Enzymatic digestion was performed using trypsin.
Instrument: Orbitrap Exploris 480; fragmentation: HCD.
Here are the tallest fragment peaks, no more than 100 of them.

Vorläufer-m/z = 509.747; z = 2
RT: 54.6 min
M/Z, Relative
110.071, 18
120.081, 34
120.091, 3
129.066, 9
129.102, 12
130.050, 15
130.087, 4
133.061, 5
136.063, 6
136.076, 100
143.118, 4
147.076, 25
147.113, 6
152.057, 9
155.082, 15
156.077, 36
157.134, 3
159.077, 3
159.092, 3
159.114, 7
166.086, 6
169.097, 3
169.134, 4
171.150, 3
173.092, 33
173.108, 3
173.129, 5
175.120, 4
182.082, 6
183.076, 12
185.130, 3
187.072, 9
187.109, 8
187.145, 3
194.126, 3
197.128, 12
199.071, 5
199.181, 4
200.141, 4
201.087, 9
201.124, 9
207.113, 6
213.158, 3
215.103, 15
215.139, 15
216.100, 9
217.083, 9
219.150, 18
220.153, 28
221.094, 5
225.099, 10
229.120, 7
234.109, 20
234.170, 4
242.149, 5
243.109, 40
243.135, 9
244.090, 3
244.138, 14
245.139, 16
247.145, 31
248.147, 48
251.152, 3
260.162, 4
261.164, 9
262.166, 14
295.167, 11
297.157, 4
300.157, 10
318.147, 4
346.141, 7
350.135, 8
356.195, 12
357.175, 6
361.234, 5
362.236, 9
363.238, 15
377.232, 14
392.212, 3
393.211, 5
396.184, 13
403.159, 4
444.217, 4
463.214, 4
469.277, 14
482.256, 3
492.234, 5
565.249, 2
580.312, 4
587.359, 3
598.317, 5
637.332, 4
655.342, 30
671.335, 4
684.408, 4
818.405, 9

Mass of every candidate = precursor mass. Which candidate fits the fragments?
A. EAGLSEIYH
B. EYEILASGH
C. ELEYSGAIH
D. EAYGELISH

Answer: D
Matched b and y ions: 3 for A, 1 for B, 2 for C and 8 for D.

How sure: 99%
Fragment ions: {"y1": 156.08, "y2": 243.11, "y3": 356.20, "y4": 469.28, "y5": 598.32, "y6": 655.34, "y7": 818.41, "b2": 201.09, "y2-H2O": 225.10, "y5-H2O": 580.31, "y6-H2O": 637.33, "b2-H2O": 183.08, "b3-H2O": 346.14, "b4-H2O": 403.16, "a2": 173.09, "int. GEL": 300.16, "int. YGE": 350.14, "imm(H)": 110.07, "imm(Y)": 136.08}